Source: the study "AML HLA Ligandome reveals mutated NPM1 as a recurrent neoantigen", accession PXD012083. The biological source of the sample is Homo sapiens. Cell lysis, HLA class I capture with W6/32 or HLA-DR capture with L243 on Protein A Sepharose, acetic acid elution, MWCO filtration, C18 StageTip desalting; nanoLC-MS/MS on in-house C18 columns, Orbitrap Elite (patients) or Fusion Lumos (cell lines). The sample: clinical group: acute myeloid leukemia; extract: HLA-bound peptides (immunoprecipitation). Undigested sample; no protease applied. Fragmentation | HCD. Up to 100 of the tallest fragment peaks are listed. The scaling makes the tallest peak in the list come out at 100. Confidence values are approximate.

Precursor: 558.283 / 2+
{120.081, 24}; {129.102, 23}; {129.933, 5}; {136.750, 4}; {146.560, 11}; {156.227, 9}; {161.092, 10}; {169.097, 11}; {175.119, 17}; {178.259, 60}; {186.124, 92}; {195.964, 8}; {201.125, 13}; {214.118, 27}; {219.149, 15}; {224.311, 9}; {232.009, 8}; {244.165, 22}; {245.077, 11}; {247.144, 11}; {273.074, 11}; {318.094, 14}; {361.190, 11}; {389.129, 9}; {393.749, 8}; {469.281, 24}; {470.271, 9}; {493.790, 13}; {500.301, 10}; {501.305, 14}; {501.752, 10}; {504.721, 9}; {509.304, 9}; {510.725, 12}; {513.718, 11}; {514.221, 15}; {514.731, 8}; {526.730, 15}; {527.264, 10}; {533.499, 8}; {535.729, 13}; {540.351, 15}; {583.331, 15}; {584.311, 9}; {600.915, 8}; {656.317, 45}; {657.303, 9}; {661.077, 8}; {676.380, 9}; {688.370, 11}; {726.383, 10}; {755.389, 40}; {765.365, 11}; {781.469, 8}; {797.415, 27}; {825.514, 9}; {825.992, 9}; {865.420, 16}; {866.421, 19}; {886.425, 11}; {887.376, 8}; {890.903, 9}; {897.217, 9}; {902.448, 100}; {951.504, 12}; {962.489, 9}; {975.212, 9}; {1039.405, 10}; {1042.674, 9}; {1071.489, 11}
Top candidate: NVFVETHNR
Posterior probability: 0.99
Calculated monoisotopic mass: 1114.5520 Da | Matched intensity: 33% | Backbone bonds with an ion: 5 of 8 | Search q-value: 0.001 | Protein: Histone-lysine N-methyltransferase SETDB2 (SETDB2, Q96T68) | Residues: 662-670 | Protein's organism: Homo sapiens | Measured neutral mass: 1114.551 Da
Labelled peaks:
120.081: Imm-F
175.119: y(1)+
186.124: a(2)+
214.118: b(2)+
361.190: b(3)+
527.264: y(4)+
656.317: y(5)+
755.389: y(6)+
902.448: y(7)+